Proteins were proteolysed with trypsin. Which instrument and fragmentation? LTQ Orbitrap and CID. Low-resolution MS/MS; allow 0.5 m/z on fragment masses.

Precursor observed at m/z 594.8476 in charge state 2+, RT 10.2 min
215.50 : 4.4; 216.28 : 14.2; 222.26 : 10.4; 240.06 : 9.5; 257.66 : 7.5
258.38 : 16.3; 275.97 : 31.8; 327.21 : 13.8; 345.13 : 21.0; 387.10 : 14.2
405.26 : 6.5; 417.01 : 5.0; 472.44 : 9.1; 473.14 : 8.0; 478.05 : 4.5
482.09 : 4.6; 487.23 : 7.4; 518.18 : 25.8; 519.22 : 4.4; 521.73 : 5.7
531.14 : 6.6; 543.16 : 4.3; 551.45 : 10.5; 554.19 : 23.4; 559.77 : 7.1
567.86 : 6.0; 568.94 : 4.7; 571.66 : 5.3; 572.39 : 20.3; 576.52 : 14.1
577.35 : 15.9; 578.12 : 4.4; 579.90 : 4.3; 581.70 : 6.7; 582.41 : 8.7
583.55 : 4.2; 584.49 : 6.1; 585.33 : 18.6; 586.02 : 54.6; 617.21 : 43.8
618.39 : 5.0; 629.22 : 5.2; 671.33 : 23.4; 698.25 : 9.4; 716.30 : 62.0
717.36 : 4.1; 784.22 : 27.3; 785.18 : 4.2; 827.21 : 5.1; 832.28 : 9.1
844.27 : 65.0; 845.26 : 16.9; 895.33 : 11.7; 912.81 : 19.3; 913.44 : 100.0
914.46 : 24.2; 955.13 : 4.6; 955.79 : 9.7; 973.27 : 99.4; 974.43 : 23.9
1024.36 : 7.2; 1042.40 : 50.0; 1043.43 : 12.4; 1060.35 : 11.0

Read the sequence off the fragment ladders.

Precursor at m/z 594.8476 and 2+, hence neutral mass 1187.681 Da.

y ions in order from the C-terminus, measured from water plus a proton (19.018):
y2 275.97: +256.95 = maybe A + W, or C(+57.02) + P, or E + K/Q, or R + T; order not shown
y3 405.26: +129.29 = E
y4 518.18: +112.92 = L/I
y5 617.21: +99.03 = V
y6 716.30: +99.09 = V
y7 844.27: +127.97 = K/Q
y8 973.27: +129.00 = E
From: last y ion; to: whole peptide (MH+); difference: 215.42 = maybe K/Q + S, or N + T; order not shown

From the N-terminus, the b series, with one proton (1.007) as its origin:
b 345.13: +344.12 = a stretch that the mass alone does not identify
b 473.14: +128.01 = K/Q
b 572.39: +99.25 = V
b 671.33: +98.94 = V
b 784.22: +112.89 = L/I
b 913.44: +129.22 = E
b 1042.40: +128.96 = E
Step from the final b ion to the whole peptide (MH+ - H2O): 128.28 = K/Q

From these steps alone: [215.42 Da]E(K/Q)VVLEE(K/Q). L = Leu or Ile.

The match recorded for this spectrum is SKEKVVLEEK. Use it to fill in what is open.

215.42 = SK (calculated 215.127)
The whole peptide comes to 1187.676 Da, against 1187.681 measured.

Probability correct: 99%
Peak labels: 913.44 b8 | 973.27 y8 | 844.27 y7 | 716.30 y6 | 586.02 parent-H2O^2 | 1042.40 b9 | 617.21 y5 | 275.97 y2 | 784.22 b7 | 518.18 y4 | 914.46 b8+i | 974.43 y8+i | 671.33 b6 | 554.19 b5-H2O | 345.13 b3 | 572.39 b5 | 845.26 y7+i | 387.10 y3-H2O | 327.21 b3-H2O or b6-H2O^2 | 1043.43 b9+i | 895.33 b8-H2O | 551.45 y9^2 | 698.25 y6-H2O | 473.14 b4 | 487.23 y8^2 | 1024.36 b9-H2O | 405.26 y3 | 618.39 y5+i | 519.22 y4+i | 785.18 b7+i | 717.36 y6+i